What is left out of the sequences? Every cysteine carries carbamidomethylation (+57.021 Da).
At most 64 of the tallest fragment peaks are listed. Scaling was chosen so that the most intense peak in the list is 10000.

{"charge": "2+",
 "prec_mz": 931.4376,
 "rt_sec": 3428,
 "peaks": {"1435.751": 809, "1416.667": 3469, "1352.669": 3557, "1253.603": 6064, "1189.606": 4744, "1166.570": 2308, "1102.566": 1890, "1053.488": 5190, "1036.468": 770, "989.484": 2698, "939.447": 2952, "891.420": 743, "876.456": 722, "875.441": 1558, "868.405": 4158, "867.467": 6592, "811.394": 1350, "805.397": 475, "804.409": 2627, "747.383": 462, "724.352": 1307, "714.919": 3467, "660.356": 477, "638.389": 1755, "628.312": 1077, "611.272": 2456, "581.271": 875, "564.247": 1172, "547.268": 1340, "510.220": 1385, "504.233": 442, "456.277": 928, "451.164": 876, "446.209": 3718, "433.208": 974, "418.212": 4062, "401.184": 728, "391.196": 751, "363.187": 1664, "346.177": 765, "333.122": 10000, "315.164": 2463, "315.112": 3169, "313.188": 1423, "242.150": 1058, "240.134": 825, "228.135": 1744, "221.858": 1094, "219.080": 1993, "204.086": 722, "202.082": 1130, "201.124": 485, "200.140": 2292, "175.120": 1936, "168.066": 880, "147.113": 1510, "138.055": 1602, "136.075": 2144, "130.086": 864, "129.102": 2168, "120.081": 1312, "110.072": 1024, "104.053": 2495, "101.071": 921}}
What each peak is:
ion	m/z
imm M	104.053
y1-H2O	129.102
y1-NH3	130.086
imm Y	136.075
y1	147.113
internal NL-CO	200.140
internal SL	201.124
internal SN	202.082
b2	219.080
internal NL	228.135
b3-H2O	315.112
internal SNL	315.164
b3	333.122
y3	363.187
internal NLY	391.196
a4	418.212
b4	446.209
y4	510.220
y5-CH4SO	547.268
y5	611.272
y6-CH4SO	660.356
y6	724.352
y7-CH4SO	747.383
y8-CH4SO	804.409
y7	811.394
y8	868.405
y9-CH4SO	875.441
y9	939.447
y10-CH4SO	989.484
y10-NH3	1036.468
y10	1053.488
y11-CH4SO	1102.566
y11	1166.570
y12-CH4SO	1189.606
y12	1253.603
y13-CH4SO	1352.669
y13	1416.667
Proposed sequence: MSNLYSLNAGSLTM[Oxidation]SEK
Conf.: 0.99
Mods: oxidation on M14
Molecular formula: C77H128N20O29S2
Mass error: +0.5 ppm
Matched intensity: 73%
Cleavages seen: 14 of 16
Species: Homo sapiens
Observed mass: 1860.861 Da
Residues the ladder does not order: M1-S2, S15-E16

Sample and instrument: The sample was prepared from Homo sapiens. Conditions of this sample: material: liver tissue; method: LC-MS/MS, Q Exactive HF. Fragmentation was done with HCD.